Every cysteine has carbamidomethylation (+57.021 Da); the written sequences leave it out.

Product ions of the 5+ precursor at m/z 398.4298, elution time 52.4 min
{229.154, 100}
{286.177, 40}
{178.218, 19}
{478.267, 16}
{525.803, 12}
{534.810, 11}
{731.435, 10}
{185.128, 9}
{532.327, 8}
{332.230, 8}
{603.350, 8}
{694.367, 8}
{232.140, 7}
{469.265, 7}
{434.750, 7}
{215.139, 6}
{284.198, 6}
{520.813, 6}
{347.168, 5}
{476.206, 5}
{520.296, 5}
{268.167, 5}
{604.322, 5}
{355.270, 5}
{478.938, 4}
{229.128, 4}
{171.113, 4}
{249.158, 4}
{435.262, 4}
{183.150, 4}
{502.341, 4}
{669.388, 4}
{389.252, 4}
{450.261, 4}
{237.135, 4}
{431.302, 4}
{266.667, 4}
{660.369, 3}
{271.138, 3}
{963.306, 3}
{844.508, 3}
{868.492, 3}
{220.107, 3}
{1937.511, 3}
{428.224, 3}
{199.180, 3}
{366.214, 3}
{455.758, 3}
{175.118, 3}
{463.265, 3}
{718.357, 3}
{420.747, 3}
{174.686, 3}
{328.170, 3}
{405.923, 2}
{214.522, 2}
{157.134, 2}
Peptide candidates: {"LGLRPGIHHSLFGDVK[GG]K": "75%", "LGLRPGIHHSLFGDVKK[GG]": "15%"}
Protein: Melanoma-associated antigen D2 (MAGED2, Q9UNF1) | Position in protein: 398-414 | Taxon: Homo sapiens | Measured neutral mass: 1987.113 Da
Fragment matches (top candidate):
  171.11 b2
  284.20 b3
  389.25 y2
  525.80 b10-18(2+)
  534.81 b10(2+)
  603.35 y4
  660.37 y5
  844.51 b8

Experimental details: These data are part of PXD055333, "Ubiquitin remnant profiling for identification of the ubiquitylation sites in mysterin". The origin of the sample is Homo sapiens. Recorded for this sample: strain: HEK293T; material: cells; genotype: mysterin wild type overexpression; extract: K-ε-GG ubiquitin remnant peptide enrichment. Protease: trypsin. Recorded with HCD fragmentation (instrument: Orbitrap Fusion Lumos).